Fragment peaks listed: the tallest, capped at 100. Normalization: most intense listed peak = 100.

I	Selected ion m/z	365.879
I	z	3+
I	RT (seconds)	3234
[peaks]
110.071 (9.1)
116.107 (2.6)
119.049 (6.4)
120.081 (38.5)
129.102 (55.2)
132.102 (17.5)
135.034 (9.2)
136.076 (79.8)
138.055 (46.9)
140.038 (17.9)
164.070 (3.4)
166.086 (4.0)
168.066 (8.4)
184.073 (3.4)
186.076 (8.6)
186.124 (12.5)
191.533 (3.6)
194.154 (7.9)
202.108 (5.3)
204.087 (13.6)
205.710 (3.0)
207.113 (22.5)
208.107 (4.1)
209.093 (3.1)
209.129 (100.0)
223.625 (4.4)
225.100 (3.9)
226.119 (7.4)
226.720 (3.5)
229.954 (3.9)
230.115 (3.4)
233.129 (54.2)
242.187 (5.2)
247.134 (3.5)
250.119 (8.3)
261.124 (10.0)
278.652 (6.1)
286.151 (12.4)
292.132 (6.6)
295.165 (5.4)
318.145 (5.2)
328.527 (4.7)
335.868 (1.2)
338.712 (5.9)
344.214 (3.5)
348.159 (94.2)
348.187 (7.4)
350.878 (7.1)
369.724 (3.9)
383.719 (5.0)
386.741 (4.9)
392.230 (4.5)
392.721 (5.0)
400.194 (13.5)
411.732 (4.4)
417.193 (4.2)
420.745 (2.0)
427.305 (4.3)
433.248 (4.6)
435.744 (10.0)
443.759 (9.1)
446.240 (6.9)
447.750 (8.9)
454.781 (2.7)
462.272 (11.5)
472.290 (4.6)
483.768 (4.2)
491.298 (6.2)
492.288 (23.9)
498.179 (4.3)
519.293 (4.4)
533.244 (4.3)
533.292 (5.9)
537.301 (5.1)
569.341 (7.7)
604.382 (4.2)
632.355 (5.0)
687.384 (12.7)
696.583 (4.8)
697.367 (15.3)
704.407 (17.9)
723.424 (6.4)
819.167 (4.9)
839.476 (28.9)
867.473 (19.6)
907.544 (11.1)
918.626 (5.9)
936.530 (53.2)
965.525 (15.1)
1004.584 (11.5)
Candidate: PYGKIKNYI
ID confidence: confident
PTMs: none
Chemical formula: C53H82N12O13
Calculated monoisotopic mass: 1094.6124 Da
Share of listed intensity explained: 18%
Organism: Homo sapiens
Observed mass: 1094.615 Da
Stretches of unproven order: P1-Y2
Annotated peaks:
136.076	imm(Y)
233.129	a2
132.102	y1
261.124	b2
446.240	b4
295.165	y2
318.145	b3
537.301	y4
392.721	b7-NH3(2+)
392.230	b7-H2O(2+)
519.293	y4-H2O
223.625	b4(2+)
344.214	b6(2+)

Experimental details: The material is from Homo sapiens. Experimental condition: material: primary tumor tissue (large intestine); clinical group: colorectal adenocarcinoma; extract: HLA class I peptides (W6/32 immunoprecipitation). The peptides went into the measurement without being digested by a protease. MS/MS acquired on Orbitrap Ascend.